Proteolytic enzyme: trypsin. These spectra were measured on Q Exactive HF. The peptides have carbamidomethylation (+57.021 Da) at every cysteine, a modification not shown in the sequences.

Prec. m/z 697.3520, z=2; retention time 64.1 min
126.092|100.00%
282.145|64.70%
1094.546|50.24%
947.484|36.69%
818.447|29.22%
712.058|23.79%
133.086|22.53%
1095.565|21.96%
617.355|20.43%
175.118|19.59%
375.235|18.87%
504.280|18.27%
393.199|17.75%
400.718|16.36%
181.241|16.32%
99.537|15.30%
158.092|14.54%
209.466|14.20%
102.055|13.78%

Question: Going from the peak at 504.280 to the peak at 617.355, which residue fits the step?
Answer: The spacing of 113.075 matches leucine or isoleucine (L/I), whose residue mass is 113.084.

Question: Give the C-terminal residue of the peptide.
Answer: R, arginine.

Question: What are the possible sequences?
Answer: EK(ac)FENSIESLR, probability 0.90; or (ac)-EKFENSIESLR, probability 0.05
The peaks do not settle the modification site.

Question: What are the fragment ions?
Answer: 102.06 a1, 126.09 K(ac)-NH3 immonium, 158.09 y1-NH3, 175.12 y1, 282.15 b2-H2O, 375.24 y3, 400.72 y7-H2O(2+), 504.28 y4, 617.36 y5, 818.45 y7, 947.48 y8, 1094.55 y9

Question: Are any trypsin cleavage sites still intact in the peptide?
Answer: No, none.